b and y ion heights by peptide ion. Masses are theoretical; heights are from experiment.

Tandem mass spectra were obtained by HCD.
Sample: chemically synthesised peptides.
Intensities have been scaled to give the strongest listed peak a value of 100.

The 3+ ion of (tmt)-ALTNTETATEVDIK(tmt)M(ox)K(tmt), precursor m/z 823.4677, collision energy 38
301.207	100	b1
376.276	37	y1
414.291	61	b2
497.330	11	y4 2+
515.339	39	b3
629.382	48	b4
730.430	28	b5
859.472	39	b6
880.569	1	y3
960.520	20	b7
973.546	3	b14 2+
1031.557	14	b8
1108.680	1	y5
1132.605	9	b9
1261.647	9	b10
1360.716	5	b11
1475.743	14	b12
1588.827	2	b13

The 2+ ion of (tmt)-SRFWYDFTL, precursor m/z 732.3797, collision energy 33
132.102	2	y1
233.150	11	y2
403.729	1	b4 2+
473.303	1	b2
485.261	4	b5 2+
542.774	100	b6 2+
616.309	18	b7 2+
666.832	22	b8 2+
806.451	1	b4
969.514	1	b5
1084.541	7	b6
1231.610	3	b7

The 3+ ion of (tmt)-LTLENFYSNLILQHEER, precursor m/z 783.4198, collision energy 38
175.119	13	y1
285.635	3	y4 2+
304.162	16	y2
343.254	8	b1
406.206	5	y6 2+
433.204	10	y3
444.302	14	b2
462.749	3	y7 2+
519.291	1	y8 2+
557.386	26	b3
570.263	24	y4
619.828	2	y10 2+
686.429	44	b4
698.322	25	y5
800.472	100	b5
811.406	61	y6
924.490	44	y7
947.540	59	b6
1037.574	12	y8
1110.603	9	b7
1151.617	13	y9
1197.635	6	b8
1238.649	26	y10
1311.678	10	b9
1401.712	7	y11
1424.762	3	b10

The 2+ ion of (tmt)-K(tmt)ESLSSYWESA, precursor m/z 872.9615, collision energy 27
177.087	5	y2
306.130	3	y3
492.209	4	y4
502.313	7	b5 2+
545.829	24	b6 2+
587.428	4	b1
627.361	59	b7 2+
655.272	1	y5
716.471	4	b2
720.400	42	b8 2+
784.922	100	b9 2+
803.503	3	b3
828.438	33	b10 2+
916.587	4	b4
1003.619	4	b5
1090.651	6	b6
1253.714	12	b7
1439.793	3	b8

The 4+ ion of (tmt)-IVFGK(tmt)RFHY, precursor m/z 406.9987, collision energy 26
182.081	15	y1
343.254	12	b1
387.262	8	b6 3+
436.285	8	b7 3+
442.323	10	b2
481.971	100	b8 3+
490.287	2	y5 2+
518.798	10	y6 2+
592.332	12	y7 2+
641.867	6	y8 2+
653.924	4	b7 2+

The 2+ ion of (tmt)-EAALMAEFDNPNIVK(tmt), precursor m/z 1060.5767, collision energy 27
359.213	27	b1
376.276	100	y1
430.250	27	b2
475.344	57	y2
501.287	46	b3
588.428	11	y3
614.371	68	b4
702.471	6	y4
745.412	56	b5
799.524	60	y5
816.449	35	b6
913.567	69	y6
945.491	34	b7
1028.594	47	y7
1092.560	15	b8
1175.662	18	y8
1207.587	42	b9
1304.705	12	y9
1321.630	20	b10
1375.742	16	y10
1506.782	11	y11
1532.725	2	b12
1619.866	3	y12
1645.809	3	b13
1690.904	2	y13
1744.878	3	b14
1761.941	1	y14

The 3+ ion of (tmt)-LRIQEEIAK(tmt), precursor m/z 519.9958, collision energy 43
250.181	17	b2 2+
306.723	3	b3 2+
343.254	11	b1
370.753	6	b4 2+
376.276	49	y1
435.274	17	b5 2+
447.313	100	y2
499.795	62	b6 2+
556.337	14	b7 2+
560.397	35	y3
591.856	9	b8 2+
608.367	1	y8 2+
612.439	11	b3
689.440	18	y4
740.498	3	b4
818.482	9	y5
869.541	7	b5
946.541	4	y6
998.583	20	b6
1059.625	3	y7
1111.667	4	b7
1182.704	3	b8

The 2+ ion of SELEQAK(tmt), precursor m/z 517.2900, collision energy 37
217.082	97	b2
330.166	17	b3
376.276	70	y1
447.313	100	y2
575.371	65	y3
704.414	45	y4
817.498	14	y5

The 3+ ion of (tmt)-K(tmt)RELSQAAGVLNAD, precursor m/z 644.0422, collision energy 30
134.045	5	y1
205.082	14	y2
319.125	7	y3
432.209	2	y4
600.877	4	b6 2+
636.395	7	b7 2+
671.914	14	b8 2+
700.425	65	b9 2+
749.959	100	b10 2+
806.501	48	b11 2+
863.522	33	b12 2+

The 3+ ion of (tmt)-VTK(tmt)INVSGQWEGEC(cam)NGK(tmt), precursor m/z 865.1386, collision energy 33
329.239	39	b1
354.189	2	y4 2+
376.276	39	y1
394.276	32	b3 2+
430.286	20	b2
433.297	72	y2
450.818	20	b4 2+
507.839	100	b5 2+
547.340	45	y3
557.373	35	b6 2+
600.889	34	b7 2+
629.400	40	b8 2+
693.429	69	b9 2+
707.371	58	y4
786.469	15	b10 2+
787.544	29	b3
836.413	19	y5
850.990	14	b11 2+
879.501	4	b12 2+
893.435	95	y6
900.628	18	b4
944.022	5	b13 2+
1014.671	37	b5
1022.477	40	y7
1113.740	14	b6
1133.089	3	y16 2+
1200.772	11	b7
1208.557	25	y8
1257.793	10	b8
1385.852	19	b9
1393.637	9	y10
1480.669	10	y11
1693.780	3	y13

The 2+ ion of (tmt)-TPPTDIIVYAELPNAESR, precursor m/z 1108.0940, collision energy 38
175.119	15	y1
262.151	39	y2
331.218	100	b1
391.194	4	y3
462.231	6	y4
673.326	37	y6
741.398	41	b5
786.410	46	y7
854.482	18	b6
915.453	15	y8
942.989	31	y17 2+
967.566	14	b7
986.490	30	y9
1066.635	7	b8
1149.553	44	y10
1229.698	5	b9
1248.622	40	y11
1300.735	5	b10
1361.706	29	y12
1429.778	5	b11
1474.790	32	y13
1542.862	3	b12
1589.817	7	y14
1690.865	5	y15
1787.917	6	y16
1884.970	14	y17

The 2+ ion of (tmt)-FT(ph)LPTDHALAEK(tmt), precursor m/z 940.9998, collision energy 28
376.276	40	y1
377.239	31	b1
505.318	18	y2
558.253	38	b2
576.355	24	y3
605.835	6	y9 2+
653.326	2	b9 2+
662.377	4	y10 2+
671.337	30	b3
688.844	2	b10 2+
689.440	19	y4
753.366	1	b11 2+
760.477	14	y5
897.536	86	y6
984.464	30	b6
1012.562	6	y7
1113.610	2	y8
1121.523	4	b7
1210.663	100	y9
1323.747	49	y10
1376.681	2	b10
1505.724	6	b11

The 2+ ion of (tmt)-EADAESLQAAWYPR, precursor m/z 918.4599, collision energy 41
175.119	34	y1
272.172	51	y2
359.213	67	b1
430.250	30	b2
435.235	17	y3
545.277	100	b3
546.285	20	y9 2+
616.314	31	b4
621.314	12	y4
692.352	9	y5
745.357	53	b5
763.389	10	y6
832.389	62	b6
891.447	6	y7
945.473	23	b7
1004.531	5	y8
1073.531	22	b8
1091.563	12	y9
1144.568	14	b9
1215.605	7	b10
1220.606	3	y10
1291.643	20	y11
1406.670	3	y12
1477.707	5	y13